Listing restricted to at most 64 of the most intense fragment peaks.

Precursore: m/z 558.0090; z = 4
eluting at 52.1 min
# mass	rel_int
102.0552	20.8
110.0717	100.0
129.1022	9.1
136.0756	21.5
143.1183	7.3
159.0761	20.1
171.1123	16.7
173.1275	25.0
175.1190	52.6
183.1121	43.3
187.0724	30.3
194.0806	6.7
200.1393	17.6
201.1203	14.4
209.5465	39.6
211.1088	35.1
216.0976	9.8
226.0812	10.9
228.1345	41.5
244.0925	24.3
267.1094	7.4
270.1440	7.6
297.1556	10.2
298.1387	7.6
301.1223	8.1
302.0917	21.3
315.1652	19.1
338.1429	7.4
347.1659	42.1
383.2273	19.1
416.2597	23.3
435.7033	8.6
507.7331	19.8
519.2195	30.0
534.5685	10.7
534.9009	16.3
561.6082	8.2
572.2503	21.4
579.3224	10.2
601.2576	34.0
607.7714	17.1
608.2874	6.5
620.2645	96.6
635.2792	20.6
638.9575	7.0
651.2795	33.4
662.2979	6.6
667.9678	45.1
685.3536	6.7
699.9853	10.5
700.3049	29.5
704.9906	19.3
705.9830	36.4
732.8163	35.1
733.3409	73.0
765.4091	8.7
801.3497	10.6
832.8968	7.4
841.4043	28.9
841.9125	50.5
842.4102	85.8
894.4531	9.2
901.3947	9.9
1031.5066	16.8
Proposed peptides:
* LNSLAEHYSAEGSHLTGDGDR (confident, 99%)
Modified residues: none; Formula: C92H141N29O36; Monoisotopic mass: 2228.0094 Da; Error: -1.1 ppm; Explained intensity: 61%; Cleavages seen: 16 of 20; Measured neutral mass: 2228.007 Da
Fragment annotation:
175.12	y1
347.17	y3
519.22	y5
620.26	y6
733.34	y7
435.70	y8(2+)
507.73	y10(2+)
572.25	y11(2+)
607.77	y12(2+)
651.28	y13(2+)
732.82	y14(2+)
801.35	y15(2+)
534.57	y15(3+)
901.39	y17(2+)
601.26	y17(3+)
638.96	y18(3+)
667.97	y19(3+)
705.98	y20(3+)
228.13	b2
315.17	b3
608.29	b11(2+)
211.11	b2-17
297.16	b3-18
298.14	b3-17
200.14	a2
159.08	internal SA
187.07	internal EG
267.11	internal EH
338.14	internal AEH
102.06	imm E
110.07	imm H
136.08	imm Y
534.90	y15(3+) isotope

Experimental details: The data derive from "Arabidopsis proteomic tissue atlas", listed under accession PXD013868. This sample is of Arabidopsis thaliana origin. The peptides result from digestion with trypsin. Acquired on Q Exactive HF with HCD.